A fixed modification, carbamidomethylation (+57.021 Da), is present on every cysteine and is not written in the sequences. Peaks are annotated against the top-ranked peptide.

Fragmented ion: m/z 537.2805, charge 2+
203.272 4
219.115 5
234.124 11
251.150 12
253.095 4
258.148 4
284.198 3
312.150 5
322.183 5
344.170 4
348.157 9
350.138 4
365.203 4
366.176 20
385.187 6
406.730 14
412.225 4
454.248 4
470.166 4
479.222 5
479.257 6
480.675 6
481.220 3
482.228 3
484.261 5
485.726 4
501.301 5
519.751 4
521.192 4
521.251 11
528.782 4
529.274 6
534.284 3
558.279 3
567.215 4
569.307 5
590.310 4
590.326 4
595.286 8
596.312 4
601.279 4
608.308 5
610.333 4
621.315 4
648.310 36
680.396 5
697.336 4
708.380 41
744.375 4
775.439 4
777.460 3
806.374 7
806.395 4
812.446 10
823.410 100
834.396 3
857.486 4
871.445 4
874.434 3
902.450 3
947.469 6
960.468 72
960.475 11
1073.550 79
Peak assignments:
mz,ion
708.380,y5+
823.410,y6+ +D
960.468,y7+ +H
251.150,b2+ +LH
366.176,b3+ +D
479.257,b4+ +L
344.170,y2-NH3+
806.374,y6-NH3+
1073.550,prec+
253.095,internal HD
Plausible peptides:
#1 LHDLSFWR (98%)
Molecular formula: C51H72N14O12 | Calculated monoisotopic mass: 1072.5454 Da | Share of listed intensity explained: 53% | Bonds covered: 4 of 7 | Organism: Caulobacter vibrioides | Neutral mass: 1072.546 Da

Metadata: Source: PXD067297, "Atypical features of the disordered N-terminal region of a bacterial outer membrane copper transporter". The biological material was derived from Caulobacter vibrioides NA1000. Conditions of this sample: strain: NA1000; medium: PYE. enzyme=trypsin. The peptides were measured on timsTOF Pro.